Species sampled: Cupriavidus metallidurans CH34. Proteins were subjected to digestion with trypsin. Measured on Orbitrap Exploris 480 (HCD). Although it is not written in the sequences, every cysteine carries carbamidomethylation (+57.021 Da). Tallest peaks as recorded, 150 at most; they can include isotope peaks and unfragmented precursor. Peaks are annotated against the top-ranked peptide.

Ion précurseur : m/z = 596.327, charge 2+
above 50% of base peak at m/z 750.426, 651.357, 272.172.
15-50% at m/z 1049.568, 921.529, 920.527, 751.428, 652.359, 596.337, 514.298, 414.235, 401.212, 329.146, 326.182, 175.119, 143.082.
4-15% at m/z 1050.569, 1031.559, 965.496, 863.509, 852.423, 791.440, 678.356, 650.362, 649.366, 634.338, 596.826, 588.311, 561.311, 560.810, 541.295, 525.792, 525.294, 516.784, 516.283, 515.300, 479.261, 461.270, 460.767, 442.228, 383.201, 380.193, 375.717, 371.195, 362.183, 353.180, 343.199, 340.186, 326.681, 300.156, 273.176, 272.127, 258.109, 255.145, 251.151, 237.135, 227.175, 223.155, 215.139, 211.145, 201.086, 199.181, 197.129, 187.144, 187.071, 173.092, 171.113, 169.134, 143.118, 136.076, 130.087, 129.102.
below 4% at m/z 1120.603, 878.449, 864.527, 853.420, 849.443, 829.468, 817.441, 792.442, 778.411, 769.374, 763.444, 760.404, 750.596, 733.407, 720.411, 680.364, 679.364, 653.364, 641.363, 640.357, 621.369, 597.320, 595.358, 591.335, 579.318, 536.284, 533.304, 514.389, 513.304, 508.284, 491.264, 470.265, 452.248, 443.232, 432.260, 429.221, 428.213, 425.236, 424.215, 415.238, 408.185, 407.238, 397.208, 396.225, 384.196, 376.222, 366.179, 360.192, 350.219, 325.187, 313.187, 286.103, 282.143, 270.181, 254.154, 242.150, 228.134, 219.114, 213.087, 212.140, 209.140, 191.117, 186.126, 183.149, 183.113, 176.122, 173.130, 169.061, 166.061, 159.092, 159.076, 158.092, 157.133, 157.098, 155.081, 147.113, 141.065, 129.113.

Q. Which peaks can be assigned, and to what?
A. [(175.119, "y1 +R"), (272.172, "y2 +P"), (401.212, "y3 +E"), (514.298, "y4 +I"), (651.357, "y5 +H"), (326.182, "y5++"), (750.426, "y6 +V"), (375.717, "y6++"), (863.509, "y7 +L"), (432.260, "y7++"), (920.527, "y8 +G"), (460.767, "y8++"), (1049.568, "y9 +E"), (525.294, "y9++"), (1120.603, "y10 +A"), (560.810, "y10++"), (143.082, "b2 +AA"), (272.127, "b3 +E"), (329.146, "b4 +G"), (442.228, "b5 +L"), (541.295, "b6 +V"), (678.356, "b7 +H"), (791.440, "b8 +I"), (396.225, "b8++"), (158.092, "y1-NH3"), (255.145, "y2-NH3"), (383.201, "y3-H2O"), (634.338, "y5-NH3"), (733.407, "y6-NH3"), (1031.559, "y9-H2O"), (516.283, "y9-H2O++"), (424.215, "b5-H2O"), (414.235, "a5"), (513.304, "a6"), (650.362, "a7"), (763.444, "a8"), (143.118, "internal GL-CO"), (159.076, "internal EG-CO"), (169.061, "internal EG-H2O"), (171.113, "internal GL"), (173.092, "internal AE-CO"), (187.071, "internal EG"), (201.086, "internal AE"), (209.140, "internal VH-CO"), (223.155, "internal HI-CO"), (237.135, "internal VH"), (251.151, "internal HI"), (258.109, "internal AEG"), (270.181, "internal GLV"), (282.143, "internal EGL-H2O"), (300.156, "internal EGL"), (340.186, "internal IEP"), (350.219, "internal LVH"), (362.183, "internal HIE-H2O"), (371.195, "internal AEGL"), (380.193, "internal HIE"), (407.238, "internal GLVH"), (479.261, "internal VHIE"), (129.113, "Imm-R"), (176.122, "y1 iso1"), (273.176, "y2 iso1"), (326.681, "y5++ iso1"), (376.222, "y6++ iso1"), (415.238, "a5 iso1"), (443.232, "b5 iso1"), (461.270, "y8++ iso1"), (515.300, "y4 iso1"), (516.784, "y9-H2O++ iso1"), (525.792, "y9++ iso1"), (561.311, "y10++ iso1"), (652.359, "y5 iso1"), (653.364, "y5 iso2"), (679.364, "b7 iso1"), (751.428, "y6 iso1"), (792.442, "b8 iso1"), (921.529, "y8 iso1"), (1050.569, "y9 iso1")]

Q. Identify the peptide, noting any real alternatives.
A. AAEGLVHIEPR
Conf.: very high, 99%

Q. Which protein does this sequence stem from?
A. Transcriptional regulator, GntR family (Rmet_3629, Q1LH75), residues 74 to 84.

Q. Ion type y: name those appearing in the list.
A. y1, y2, y3, y4, y5, y6, y7, y8, y9 and y10.